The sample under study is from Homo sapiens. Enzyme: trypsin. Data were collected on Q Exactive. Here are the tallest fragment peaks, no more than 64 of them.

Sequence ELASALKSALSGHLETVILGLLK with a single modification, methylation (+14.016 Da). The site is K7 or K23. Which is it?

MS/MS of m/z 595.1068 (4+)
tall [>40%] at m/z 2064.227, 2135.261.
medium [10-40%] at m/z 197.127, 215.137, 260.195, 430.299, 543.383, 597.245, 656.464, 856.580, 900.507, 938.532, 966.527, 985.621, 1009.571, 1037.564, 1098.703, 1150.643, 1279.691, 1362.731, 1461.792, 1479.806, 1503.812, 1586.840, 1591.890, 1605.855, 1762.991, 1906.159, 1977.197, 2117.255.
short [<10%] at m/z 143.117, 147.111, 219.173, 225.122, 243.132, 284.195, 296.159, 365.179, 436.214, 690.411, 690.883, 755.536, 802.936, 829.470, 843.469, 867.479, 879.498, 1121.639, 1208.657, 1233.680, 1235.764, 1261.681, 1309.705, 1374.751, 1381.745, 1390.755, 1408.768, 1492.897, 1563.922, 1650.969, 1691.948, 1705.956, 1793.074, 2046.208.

ELASALK(me)SALSGHLETVILGLLK, with K7 as the site. The ion evidence from y5 at 543.383, y9 at 985.621 and y10 at 1098.703 matches a modified K7 and not a modification on K23.

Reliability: 85%
Matched peaks:
147.111: y1
215.137: a2
225.122: b2-H2O
243.132: b2
260.195: y2
284.195: int(ILG)
296.159: b3-H2O
430.299: y4
543.383: y5
656.464: y6
690.411: y13^2
755.536: y7
802.936: b16-H2O^2
856.580: y8
867.479: b9-H2O
985.621: y9
1098.703: y10
1235.764: y11
1261.681: b13-H2O
1279.691: b13
1374.751: b14-H2O
1492.897: y14
1503.812: b15-H2O
1563.922: y15
1650.969: y16
1793.074: y17
1906.159: y18
1977.197: y19
2046.208: y20-H2O
2064.227: y20
2117.255: y21-H2O
2135.261: y21